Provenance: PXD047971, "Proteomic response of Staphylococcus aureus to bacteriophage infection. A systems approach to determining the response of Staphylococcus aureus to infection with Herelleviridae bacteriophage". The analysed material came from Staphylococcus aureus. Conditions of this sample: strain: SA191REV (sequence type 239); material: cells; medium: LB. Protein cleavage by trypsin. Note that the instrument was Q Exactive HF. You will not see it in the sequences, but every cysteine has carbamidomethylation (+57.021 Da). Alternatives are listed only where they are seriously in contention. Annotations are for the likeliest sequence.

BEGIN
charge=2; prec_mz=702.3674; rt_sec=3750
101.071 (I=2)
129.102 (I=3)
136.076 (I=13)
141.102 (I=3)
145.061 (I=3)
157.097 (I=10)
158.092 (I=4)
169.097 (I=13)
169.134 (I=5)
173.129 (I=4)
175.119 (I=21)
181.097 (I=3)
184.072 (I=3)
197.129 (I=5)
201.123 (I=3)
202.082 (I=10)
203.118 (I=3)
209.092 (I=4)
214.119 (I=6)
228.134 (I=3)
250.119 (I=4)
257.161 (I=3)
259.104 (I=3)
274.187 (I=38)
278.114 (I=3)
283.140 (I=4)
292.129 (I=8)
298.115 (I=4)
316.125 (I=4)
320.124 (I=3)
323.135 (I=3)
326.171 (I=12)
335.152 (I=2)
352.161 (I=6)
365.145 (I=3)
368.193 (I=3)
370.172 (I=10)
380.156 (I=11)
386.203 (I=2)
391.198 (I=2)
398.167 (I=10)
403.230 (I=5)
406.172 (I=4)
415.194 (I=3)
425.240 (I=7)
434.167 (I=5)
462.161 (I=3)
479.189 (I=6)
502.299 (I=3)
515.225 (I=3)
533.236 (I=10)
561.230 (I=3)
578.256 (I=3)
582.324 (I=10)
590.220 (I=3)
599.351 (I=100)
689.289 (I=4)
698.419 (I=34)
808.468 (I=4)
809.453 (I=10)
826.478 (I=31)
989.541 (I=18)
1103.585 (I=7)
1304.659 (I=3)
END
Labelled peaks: 599.351 = y5; 274.187 = y2; 698.419 = y6; 826.478 = y7; 175.119 = y1; 989.541 = y8; 136.076 = immonium Y; 326.171 = internal PVE; 398.167 = b5-NH3; 809.453 = y7-NH3; 582.324 = y5-NH3; 157.097 = b2; 202.082 = internal SN; 292.129 = internal YQ; 1103.585 = y9; 425.240 = internal VPVE; 214.119 = b3; 403.230 = y3; 197.129 = internal VP; 169.134 = internal VP-CO; 406.172 = internal NYQ; 250.119 = internal NY-CO; 689.289 = b7-NH3; 283.140 = b4-H2O; 808.468 = y7-H2O; 158.092 = y1-NH3; 316.125 = internal GGSN; 129.102 = a2; 259.104 = internal GSN; 1304.659 = y12; 561.230 = b6-NH3; 278.114 = internal NY; 578.256 = b6; 184.072 = internal SN-H2O; 365.145 = internal SNY; 502.299 = y4; 415.194 = b5; 228.134 = internal QV; 145.061 = internal GS; 257.161 = y2-NH3; 386.203 = y3-NH3; 391.198 = internal YQV; 101.071 = immonium Q
Hits:
  VGGSNYQVPVEVR (confident)
PTMs: none; Formula: C61H98N18O20; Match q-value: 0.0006; Species: Staphylococcus aureus; Measured neutral mass: 1402.720 Da